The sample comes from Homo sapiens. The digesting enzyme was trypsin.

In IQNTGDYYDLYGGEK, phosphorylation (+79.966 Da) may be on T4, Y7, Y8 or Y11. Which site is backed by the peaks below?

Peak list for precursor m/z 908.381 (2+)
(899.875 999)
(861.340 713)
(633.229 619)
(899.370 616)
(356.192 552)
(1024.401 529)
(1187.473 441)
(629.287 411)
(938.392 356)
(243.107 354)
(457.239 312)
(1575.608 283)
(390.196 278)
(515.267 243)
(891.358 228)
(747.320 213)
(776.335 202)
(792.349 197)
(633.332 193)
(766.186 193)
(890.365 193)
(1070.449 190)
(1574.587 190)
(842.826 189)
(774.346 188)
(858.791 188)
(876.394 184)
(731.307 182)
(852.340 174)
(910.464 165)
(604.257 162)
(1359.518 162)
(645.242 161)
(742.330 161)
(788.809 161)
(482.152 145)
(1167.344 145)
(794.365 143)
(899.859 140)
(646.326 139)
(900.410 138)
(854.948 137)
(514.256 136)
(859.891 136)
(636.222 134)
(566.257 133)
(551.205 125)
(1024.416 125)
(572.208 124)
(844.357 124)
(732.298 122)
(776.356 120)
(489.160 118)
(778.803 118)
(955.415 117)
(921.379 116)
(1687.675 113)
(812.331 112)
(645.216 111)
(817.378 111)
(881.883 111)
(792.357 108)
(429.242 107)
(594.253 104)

Fits Y11, not Y8: y5 at 633.229, y7 at 861.340 and b9 at 1070.449. y5 at 633.229, y7 at 861.340 and y8 at 1024.401: consistent with Y11, not with Y7. Agreement with y5 at 633.229, y7 at 861.340 and y8 at 1024.401 is found for Y11 but not for T4. The modification resides on Y11; written in full, IQNTGDYYDLY(+79.97)GGEK.

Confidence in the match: 99%
Peak identities: 243.11 = QN internal | 356.19 = b3 | 390.20 = y4 | 429.24 = a4 | 457.24 = b4 | 514.26 = b5 | 629.29 = b6 | 633.23 = y5 | 774.35 = b7-H2O | 778.80 = y13-H2O^2 | 792.35 = b7 | 842.83 = y14-H2O^2 | 861.34 = y7 | 899.37 = p-H2O^2 | 899.86 = p-NH3^2 | 899.88 = p-H2O^2 M+1 | 938.39 = b8-NH3 | 955.42 = b8 | 1024.40 = y8 | 1070.45 = b9 | 1187.47 = y9 | 1359.52 = y11 | 1574.59 = y13